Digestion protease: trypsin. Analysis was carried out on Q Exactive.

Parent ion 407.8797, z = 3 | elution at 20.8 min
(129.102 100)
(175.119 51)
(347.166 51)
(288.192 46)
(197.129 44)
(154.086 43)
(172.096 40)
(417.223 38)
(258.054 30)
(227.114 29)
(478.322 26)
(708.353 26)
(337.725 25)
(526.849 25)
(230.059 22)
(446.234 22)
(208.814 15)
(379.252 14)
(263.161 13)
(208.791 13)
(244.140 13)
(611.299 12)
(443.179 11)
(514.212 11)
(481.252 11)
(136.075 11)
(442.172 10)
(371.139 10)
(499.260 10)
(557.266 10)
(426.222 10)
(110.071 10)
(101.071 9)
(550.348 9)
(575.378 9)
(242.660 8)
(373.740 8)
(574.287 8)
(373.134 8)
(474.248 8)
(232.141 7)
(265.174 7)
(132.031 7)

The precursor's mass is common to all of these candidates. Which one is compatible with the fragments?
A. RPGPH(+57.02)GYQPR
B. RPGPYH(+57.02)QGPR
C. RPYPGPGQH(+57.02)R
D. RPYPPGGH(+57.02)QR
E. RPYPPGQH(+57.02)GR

Option E, RPYPPGQH(+57.02)GR.

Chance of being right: 90%
Ion assignments: 101.071 imm(Q); 110.071 imm(H); 136.075 imm(Y); 175.119 y1; 232.141 y2; 417.223 b3; 426.222 y3; 611.299 y5; 708.353 y6